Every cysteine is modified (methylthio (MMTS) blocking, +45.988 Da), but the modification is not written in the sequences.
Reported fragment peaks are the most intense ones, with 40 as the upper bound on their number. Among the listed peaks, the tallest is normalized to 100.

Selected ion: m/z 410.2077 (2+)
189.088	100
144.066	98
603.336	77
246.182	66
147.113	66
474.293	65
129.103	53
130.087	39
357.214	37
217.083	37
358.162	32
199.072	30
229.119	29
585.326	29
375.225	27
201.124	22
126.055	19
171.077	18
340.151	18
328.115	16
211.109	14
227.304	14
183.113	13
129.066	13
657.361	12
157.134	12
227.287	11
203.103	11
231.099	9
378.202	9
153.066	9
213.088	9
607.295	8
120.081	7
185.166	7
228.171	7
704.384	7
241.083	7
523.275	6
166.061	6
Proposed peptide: DTEVEVK [0.99]
Modified residues: none | Chemical formula: C34H58N8O15 | Calculated mass: 818.4022 Da | Precursor mass error: -1.6 ppm | Explained intensity: 75% | Bonds covered: 6 of 6 | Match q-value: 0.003
Ion assignments:
147.113  y1
246.182  y2
375.225  y3
474.293  y4
603.336  y5
704.384  y6
217.083  b2
129.103  y1-18
130.087  y1-17
228.171  y2-18
357.214  y3-18
585.326  y5-18
199.072  b2-18
328.115  b3-18
189.088  a2
201.124  internal EV-28
203.103  internal TE-28
211.109  internal EV-18
213.088  internal TE-18
229.119  internal EV
231.099  internal TE
340.151  internal EVE-18
358.162  internal EVE

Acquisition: Sampled organism(s): Arabidopsis thaliana. Experimental condition: strain: Col-0; material: seedlings, 7-day-old; extract: streptavidin pull-down of biotinylated proteins, on-bead trypsin digest. Digestion of the proteins employed trypsin. Setup: Orbitrap Exploris 480, HCD.